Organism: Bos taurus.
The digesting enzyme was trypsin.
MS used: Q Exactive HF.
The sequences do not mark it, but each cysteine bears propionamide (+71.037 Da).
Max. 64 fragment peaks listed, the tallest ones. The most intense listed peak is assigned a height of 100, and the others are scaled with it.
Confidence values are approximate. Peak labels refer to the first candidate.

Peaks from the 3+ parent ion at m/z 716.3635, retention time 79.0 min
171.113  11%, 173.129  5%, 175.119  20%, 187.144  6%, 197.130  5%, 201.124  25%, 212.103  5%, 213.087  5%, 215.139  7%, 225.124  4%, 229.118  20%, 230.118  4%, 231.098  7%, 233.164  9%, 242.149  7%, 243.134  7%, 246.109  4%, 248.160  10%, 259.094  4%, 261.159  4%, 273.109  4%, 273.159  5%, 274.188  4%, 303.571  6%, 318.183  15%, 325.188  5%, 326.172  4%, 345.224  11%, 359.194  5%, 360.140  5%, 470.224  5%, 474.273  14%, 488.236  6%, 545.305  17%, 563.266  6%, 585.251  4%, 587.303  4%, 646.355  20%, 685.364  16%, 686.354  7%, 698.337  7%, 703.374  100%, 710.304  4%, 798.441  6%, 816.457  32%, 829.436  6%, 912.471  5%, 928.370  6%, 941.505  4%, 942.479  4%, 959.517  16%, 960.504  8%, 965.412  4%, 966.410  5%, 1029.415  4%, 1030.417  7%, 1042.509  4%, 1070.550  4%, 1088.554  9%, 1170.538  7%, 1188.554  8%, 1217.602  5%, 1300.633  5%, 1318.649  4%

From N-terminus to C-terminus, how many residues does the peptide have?
Residue count: 20.

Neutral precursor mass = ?
The neutral mass is 2146.069 Da, from (m/z − 1.00728) × 3.

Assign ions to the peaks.
175.119  y1 +R
274.188  y2 +V
345.224  y3 +A
474.273  y4 +E
545.305  y5 +A
273.159  y5++
646.355  y6 +T
703.374  y7 +G
816.457  y8 +L
959.517  y9 +E[+14.0157]
1088.554  y10 +E
1217.602  y11 +E
1318.649  y12 +T
229.118  b2 +VE
587.303  b6
829.436  b8 +EL
1188.554  b11 +TEE
685.364  y7-H2O
686.354  y7-NH3
798.441  y8-H2O
941.505  y9-H2O
942.479  y9-NH3
1070.550  y10-H2O
1300.633  y12-H2O
698.337  b7-H2O
912.471  b9-H2O
1170.538  b11-H2O
201.124  a2
171.113  internal LG
187.144  internal LT-CO
197.130  internal LT-H2O
213.087  internal TE-H2O
215.139  internal LT
225.124  internal LE-H2O
231.098  internal TE
243.134  internal LE
246.109  internal SSA
259.094  internal EE
273.109  internal EE[+14.0157]
359.194  internal SSAL
360.140  internal TEE

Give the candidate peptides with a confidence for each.
- VESSALELTEEE[+14.0157]LGTAEAVR	90%

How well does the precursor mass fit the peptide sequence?
The theoretical value, m/z 716.3620, yields a relative error of +2.1 ppm.

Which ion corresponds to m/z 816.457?
It is y8 at m/z 816.457: the last 8 residues (LGTAEAVR), charge 1+.

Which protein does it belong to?
10-formyltetrahydrofolate dehydrogenase (ALDH1L1, E1BMG9), residues 309 to 328.

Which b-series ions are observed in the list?
b2, b6, b8 and b11.